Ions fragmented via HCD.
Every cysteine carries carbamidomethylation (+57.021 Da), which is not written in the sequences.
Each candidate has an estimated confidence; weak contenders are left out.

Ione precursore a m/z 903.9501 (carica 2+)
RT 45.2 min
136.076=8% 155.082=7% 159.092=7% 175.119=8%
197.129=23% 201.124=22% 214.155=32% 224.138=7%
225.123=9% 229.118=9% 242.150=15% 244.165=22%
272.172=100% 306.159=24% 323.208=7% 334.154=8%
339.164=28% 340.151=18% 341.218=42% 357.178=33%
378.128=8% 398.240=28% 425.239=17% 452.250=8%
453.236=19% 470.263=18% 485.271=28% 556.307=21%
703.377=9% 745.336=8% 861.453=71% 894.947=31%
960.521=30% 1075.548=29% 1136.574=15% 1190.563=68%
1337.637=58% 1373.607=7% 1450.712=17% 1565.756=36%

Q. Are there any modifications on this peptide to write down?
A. None to report.

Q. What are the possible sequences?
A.
#1 QLDLFDDVGTFASGPPK (confident, 99%)

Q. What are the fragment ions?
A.
internal GP	155.082
internal LD-CO	201.124
a2	214.155
b2-H2O	224.138
b2-NH3	225.123
internal LD	229.118
b2	242.150
y2	244.165
y3-H2O	323.208
b3-H2O	339.164
b3-NH3	340.151
y3	341.218
b3	357.178
internal FDD	378.128
y4	398.240
b4-H2O	452.250
b4-NH3	453.236
b4	470.263
y5	485.271
y6	556.307
y7	703.377
y9	861.453
prec-H2O^2+	894.947
y10	960.521
y11	1075.548
y12	1190.563
y13	1337.637
y14	1450.712
y15	1565.756

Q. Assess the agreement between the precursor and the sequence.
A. Calc. m/z 903.9491, error +1.1 ppm.

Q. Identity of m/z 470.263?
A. m/z 470.263, ion b4, the first 4 residues (QLDL), charge 1+.

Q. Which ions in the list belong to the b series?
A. b2, b3 and b4.